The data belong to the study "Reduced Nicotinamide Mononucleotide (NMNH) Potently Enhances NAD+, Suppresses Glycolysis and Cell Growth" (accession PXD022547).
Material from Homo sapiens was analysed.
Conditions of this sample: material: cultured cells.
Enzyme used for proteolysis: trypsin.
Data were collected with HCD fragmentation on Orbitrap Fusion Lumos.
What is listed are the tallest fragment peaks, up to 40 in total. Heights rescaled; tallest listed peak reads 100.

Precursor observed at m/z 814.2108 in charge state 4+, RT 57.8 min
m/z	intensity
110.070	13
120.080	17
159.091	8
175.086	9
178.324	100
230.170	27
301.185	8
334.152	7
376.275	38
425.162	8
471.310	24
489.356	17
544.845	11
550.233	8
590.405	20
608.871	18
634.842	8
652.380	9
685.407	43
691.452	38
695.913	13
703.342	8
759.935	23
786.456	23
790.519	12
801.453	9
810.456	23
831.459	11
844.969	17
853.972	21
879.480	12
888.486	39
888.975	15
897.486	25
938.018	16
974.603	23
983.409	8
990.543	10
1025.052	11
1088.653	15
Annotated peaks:
376.275	y1
489.356	y2
590.405	y3
691.452	y4
790.519	y5
974.603	y7
1088.653	y8
471.310	b5^2
544.845	b6^2
608.871	b7^2
652.380	b8^2
695.913	b9^2
759.935	b10^2
810.456	b11^2
853.972	b12^2
897.486	b13^2
990.543	b15^2
801.453	b11-H2O^2
844.969	b12-H2O^2
888.486	b13-H2O^2
888.975	b13-NH3^2
938.018	b14-H2O^2
1025.052	b16-H2O^2
120.080	imm F
230.170	intact tag
Best match: (tmt)-GK(tmt)TPVFQSSQTSSVSSVNPSVTTIK(tmt)
Chance of being right: 99%
Close rivals: n/a
Modified residues: a TMT 6/10/11-plex tag on the N-terminus, a TMT 6/10/11-plex tag on K2 and a TMT 6/10/11-plex tag on K25
Chemical formula: C134[13C]12H244N33[15N]3O46
Calculated mass: 3252.8174 Da
Mass error: -1.0 ppm
Explained intensity: 64%
Backbone bonds with an ion: 17 of 24
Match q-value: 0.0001
Protein: Golgin subfamily A member 5 (GOLGA5, Q8TBA6)
Species: Homo sapiens
Precursor neutral mass: 3252.814 Da
Residues whose order the peaks leave open: G1-V5, V14-S15, S16-V17, P19-S20